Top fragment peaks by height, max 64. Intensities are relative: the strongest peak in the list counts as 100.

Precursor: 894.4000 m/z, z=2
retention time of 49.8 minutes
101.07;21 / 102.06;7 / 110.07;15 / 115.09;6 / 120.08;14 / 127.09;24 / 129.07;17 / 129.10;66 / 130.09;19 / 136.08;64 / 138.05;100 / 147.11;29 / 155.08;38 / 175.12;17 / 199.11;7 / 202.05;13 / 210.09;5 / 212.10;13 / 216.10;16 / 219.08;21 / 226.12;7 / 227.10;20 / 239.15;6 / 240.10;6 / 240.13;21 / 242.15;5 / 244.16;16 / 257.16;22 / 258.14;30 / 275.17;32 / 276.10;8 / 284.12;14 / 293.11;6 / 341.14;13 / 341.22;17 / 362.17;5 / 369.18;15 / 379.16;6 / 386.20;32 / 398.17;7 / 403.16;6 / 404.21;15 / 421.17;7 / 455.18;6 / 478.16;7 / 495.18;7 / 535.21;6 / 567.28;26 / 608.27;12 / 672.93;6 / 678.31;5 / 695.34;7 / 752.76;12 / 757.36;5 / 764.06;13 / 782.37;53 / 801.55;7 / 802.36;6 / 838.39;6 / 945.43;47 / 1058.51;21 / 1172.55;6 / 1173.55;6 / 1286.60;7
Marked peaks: 129.10 -> y1-18; 136.08 -> Imm-Y; 782.37 -> y6; 945.43 -> y7; 155.08 -> b2-64; 275.17 -> y2; 386.20 -> y3-18; 258.14 -> y2-17; 147.11 -> y1; 567.28 -> y4; 257.16 -> y2-18; 219.08 -> b2; 101.07 -> Imm-Q; 1058.51 -> y8; 130.09 -> y1-17; 404.21 -> y3; 284.12 -> internal-GPE; 212.10 -> b3-64; 341.14 -> internal-PEN; 276.10 -> b3; 421.17 -> internal-QYE; 102.06 -> Imm-E; 1286.60 -> y10; 398.17 -> internal-GPEN; 695.34 -> y5; 455.18 -> internal-PENN; 1173.55 -> y9+i; 379.16 -> internal-YSQ; 403.16 -> internal-QYE-18; 1172.55 -> y9; 678.31 -> y5-17
Ranked matches: {"AM(+15.99)GPENNLYSQYEQK": "99%"}
Formula: C76H114N20O28S; Monoisotopic mass: 1786.7832 Da; Precursor mass error: +1.2 ppm; Matched intensity: 60%; Protein match: Interferon-induced GTP-binding protein Mx2 (MX2, P20592); Stretches of unproven order: A1-M2, P4-E5

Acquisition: Sampled organism(s): Homo sapiens. Recorded for this sample: material: peripheral blood mononuclear cells; treatment: inflammatory stimulation plus dexamethasone; extract: nuclear proteins; method: Q Exactive LC-MS/MS. Cleavage enzyme: trypsin. Ion dissociation was performed by HCD.